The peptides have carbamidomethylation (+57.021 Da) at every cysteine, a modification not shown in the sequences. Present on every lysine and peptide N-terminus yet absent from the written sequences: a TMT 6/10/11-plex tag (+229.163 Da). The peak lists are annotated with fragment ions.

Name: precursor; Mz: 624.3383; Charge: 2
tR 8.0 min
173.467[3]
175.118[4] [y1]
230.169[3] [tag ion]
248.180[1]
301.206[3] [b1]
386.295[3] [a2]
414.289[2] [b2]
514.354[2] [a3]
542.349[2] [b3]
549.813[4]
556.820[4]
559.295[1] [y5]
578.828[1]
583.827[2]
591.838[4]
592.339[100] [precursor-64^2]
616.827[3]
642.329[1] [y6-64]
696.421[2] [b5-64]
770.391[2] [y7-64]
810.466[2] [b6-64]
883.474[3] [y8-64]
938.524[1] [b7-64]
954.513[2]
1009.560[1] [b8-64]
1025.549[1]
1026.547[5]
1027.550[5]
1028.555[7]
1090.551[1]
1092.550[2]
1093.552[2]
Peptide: AIQM(ox)ANQAR
Conf.: 0.90
Mods: oxidation on M4
Precursor mass error: -2.8 ppm
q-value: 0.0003
From protein: Coatomer subunit delta (CTHT_0026330, G0S6I4)
Location: 345-353

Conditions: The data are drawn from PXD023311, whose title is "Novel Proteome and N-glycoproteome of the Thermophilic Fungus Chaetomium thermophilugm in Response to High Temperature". The material is from Thermochaetoides thermophila. For digestion, trypsin was used. Fragment spectra were generated by HCD and measured on Q Exactive Plus.